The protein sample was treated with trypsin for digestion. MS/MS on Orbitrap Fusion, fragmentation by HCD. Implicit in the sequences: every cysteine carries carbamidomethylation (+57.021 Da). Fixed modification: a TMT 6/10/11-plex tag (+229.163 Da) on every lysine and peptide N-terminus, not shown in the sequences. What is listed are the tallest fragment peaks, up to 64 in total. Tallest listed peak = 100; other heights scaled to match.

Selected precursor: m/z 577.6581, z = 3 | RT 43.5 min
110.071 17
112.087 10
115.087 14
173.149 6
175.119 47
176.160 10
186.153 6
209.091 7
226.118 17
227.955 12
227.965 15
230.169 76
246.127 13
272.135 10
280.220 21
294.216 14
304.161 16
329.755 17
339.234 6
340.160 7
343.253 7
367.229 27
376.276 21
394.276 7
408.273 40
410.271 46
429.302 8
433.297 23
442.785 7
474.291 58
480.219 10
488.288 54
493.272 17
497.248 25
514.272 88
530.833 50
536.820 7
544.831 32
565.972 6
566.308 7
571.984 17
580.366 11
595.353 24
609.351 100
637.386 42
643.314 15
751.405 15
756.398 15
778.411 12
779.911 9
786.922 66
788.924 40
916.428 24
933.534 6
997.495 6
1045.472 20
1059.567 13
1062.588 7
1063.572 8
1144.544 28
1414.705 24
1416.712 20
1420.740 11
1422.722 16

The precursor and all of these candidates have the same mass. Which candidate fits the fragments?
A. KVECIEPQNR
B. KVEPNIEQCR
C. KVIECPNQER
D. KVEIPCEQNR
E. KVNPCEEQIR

A; KVECIEPQNR.

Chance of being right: 99%
Fragment assignments: 175.12 y_1 | 514.27 y_4 | 643.31 y_5 | 756.40 y_6 | 916.43 y_7 | 1045.47 y_8 | 1144.54 y_9 | 294.22 b_1^2+ | 408.27 b_3^2+ | 488.29 b_4^2+ | 544.83 b_5^2+ | 609.35 b_6^2+ | 272.14 y_2-17 | 497.25 y_4-17 | 571.98 parent-17^3+ | 340.16 internal PQN | 112.09 immonium R-17 | 230.17 whole tag